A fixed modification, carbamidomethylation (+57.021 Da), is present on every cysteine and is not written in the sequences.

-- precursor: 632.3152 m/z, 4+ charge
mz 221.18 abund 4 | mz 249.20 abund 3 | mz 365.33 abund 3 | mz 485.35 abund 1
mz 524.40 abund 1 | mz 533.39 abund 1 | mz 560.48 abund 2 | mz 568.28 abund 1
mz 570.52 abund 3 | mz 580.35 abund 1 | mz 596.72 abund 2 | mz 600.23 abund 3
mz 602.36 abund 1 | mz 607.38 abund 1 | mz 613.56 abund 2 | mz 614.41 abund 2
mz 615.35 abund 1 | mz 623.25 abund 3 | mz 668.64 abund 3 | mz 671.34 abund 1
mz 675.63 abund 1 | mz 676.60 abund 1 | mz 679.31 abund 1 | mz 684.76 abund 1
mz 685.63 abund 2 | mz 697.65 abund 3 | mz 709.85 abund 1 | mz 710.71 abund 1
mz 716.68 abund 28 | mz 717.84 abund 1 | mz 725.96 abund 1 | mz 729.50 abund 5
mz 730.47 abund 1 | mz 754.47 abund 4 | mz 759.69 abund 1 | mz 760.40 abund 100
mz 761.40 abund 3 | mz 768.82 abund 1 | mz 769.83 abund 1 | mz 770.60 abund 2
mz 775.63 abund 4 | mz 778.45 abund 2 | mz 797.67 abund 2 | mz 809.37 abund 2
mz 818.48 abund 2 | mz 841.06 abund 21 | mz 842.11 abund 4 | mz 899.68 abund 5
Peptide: TFMGSVSDYIVHHSHVPVVVCR
ID confidence: near certain, 99%
PTMs: only the fixed ones | Formula: C112H172N32O31S2 | Calculated monoisotopic mass: 2525.2308 Da | Precursor mass error: +0.4 ppm | Matched intensity: 77% | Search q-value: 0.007 | Precursor neutral mass: 2525.232 Da
Marked peaks:
m/z 729.50: y6
m/z 365.33: y6 2+
m/z 668.64: y17 3+
m/z 697.65: y18 3+
m/z 716.68: y19 3+
m/z 760.40: y20 3+
m/z 809.37: y21 3+
m/z 249.20: b2
m/z 623.25: b6
m/z 899.68: b16 2+
m/z 614.41: y5-H2O
m/z 841.06: b15-H2O 2+
m/z 221.18: a2
m/z 615.35: y5-H2O M+1
m/z 730.47: y6 M+1

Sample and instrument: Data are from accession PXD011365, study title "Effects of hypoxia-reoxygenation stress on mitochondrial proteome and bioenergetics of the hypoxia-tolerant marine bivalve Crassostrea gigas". Taxonomy: Magallana gigas. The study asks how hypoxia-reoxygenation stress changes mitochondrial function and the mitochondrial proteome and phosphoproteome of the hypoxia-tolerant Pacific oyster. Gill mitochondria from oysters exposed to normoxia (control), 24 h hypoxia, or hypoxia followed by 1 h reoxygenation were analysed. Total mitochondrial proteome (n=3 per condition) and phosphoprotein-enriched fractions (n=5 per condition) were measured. Experimental condition: material: gill mitochondria; extract: phosphoprotein-enriched mitochondrial proteins. Proteolysis was carried out with trypsin. The experiment used CID for fragmentation. The fragment scans are low resolution (about ±0.5 m/z).